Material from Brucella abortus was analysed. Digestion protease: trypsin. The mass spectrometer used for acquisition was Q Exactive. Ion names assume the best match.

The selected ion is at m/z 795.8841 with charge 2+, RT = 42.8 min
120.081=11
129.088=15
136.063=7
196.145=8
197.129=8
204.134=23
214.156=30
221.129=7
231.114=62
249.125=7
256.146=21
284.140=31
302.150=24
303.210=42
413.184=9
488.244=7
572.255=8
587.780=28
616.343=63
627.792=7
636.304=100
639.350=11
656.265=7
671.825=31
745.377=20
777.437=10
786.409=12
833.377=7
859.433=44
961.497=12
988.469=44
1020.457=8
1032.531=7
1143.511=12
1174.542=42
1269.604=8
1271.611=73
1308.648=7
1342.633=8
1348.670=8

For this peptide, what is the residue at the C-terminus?
That is lysine (K).

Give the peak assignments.
y2 (303.210), y5 (616.343), y6 (745.377), y7 (859.433), y8 (988.469), y9 (1174.542), y9++ (587.780), y10 (1271.611), y10++ (636.304), y11 (1342.633), y11++ (671.825), b2 (249.125), y10-NH3++ (627.792), b2-H2O (231.114), b3-H2O (302.150), a2 (221.129), int(PW-CO) (256.146), int(PW) (284.140), int(PWE) (413.184), int(PWENE) (656.265), F immonium (120.081)

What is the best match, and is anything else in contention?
{"FTAPWENEPTDRK": "99%"}

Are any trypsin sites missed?
Yes, 1; the enzyme did not cut after R12.

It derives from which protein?
Leucine--tRNA ligase (leuS, Q57B80), residues 519 to 531.

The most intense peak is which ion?
m/z 636.304 is labelled y10++, which refers to the last 10 residues (PWENEPTDRK), charge 2+.